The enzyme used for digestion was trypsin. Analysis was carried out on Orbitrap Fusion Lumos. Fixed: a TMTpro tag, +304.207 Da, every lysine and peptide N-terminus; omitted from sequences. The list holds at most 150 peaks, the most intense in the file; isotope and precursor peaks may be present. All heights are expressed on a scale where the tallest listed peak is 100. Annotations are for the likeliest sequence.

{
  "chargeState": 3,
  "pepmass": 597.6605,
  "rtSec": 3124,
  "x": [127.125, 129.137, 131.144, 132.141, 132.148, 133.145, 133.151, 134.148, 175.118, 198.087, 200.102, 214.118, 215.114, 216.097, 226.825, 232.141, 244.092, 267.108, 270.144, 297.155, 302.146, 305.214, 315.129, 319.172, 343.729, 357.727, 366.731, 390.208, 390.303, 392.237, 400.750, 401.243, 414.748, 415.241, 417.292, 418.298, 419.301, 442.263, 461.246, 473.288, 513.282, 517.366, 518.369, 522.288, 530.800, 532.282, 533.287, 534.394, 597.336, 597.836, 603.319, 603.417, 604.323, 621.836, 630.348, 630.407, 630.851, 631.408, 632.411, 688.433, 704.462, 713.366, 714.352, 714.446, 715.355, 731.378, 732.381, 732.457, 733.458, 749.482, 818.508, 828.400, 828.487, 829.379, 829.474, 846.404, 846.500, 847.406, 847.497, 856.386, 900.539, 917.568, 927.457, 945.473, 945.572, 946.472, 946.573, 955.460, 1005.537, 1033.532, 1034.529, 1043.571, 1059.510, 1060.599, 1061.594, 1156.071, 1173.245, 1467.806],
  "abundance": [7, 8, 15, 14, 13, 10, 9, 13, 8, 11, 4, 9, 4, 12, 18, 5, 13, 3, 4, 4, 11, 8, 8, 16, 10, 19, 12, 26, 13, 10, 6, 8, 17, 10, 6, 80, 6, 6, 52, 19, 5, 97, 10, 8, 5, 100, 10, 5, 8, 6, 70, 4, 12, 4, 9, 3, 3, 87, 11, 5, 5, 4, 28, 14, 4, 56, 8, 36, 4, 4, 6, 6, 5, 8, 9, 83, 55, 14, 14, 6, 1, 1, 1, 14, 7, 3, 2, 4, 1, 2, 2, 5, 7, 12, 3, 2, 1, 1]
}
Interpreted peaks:
y1	175.118
y2	232.141
y3	319.172
y4	390.208
y5	461.246
y6	532.282
y7	603.319
y8	731.378
y9	846.404
y10	945.473
y11	1059.510
b1	418.298
b2	517.366
b3	631.408
b4	732.457
b5	846.500
b6	945.572
b7	1060.599
y2-NH3	215.114
y3-NH3	302.146
y8-H2O	713.366
y8-NH3	714.352
y9-H2O	828.400
y9-NH3	829.379
y10-H2O	927.457
b4-H2O	714.446
b5-H2O	828.487
b5-NH3	829.474
b7-NH3	1043.571
a1	390.303
a3	603.417
a4	704.462
a5	818.508
a6	917.568
internal NT-H2O	198.087
internal QA	200.102
internal VN	214.118
internal NT	216.097
internal DQ	244.092
internal DQA	315.129
tag ion	305.214
reporter ion	127.125
reporter ion	129.137
reporter ion	131.144
reporter ion	132.141
reporter ion	132.148
reporter ion	133.145
reporter ion	133.151
reporter ion	134.148
b1 M+1	419.301
b2 M+1	518.369
y6 M+1	533.287
y7 M+1	604.323
b3 M+1	632.411
y8-NH3 M+1	715.355
y8 M+1	732.381
b4 M+1	733.458
y9 M+1	847.406
b5 M+1	847.497
y10 M+1	946.472
b6 M+1	946.573
b7 M+1	1061.594
Peptide: LVNTNVDQAAAASGR, 99%
Chemical formula: C68[13C]7H128N22[15N]2O26
Mass error: -0.6 ppm
Matched intensity: 84%
Bond coverage: 14 of 14
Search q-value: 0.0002
Measured neutral mass: 1789.960 Da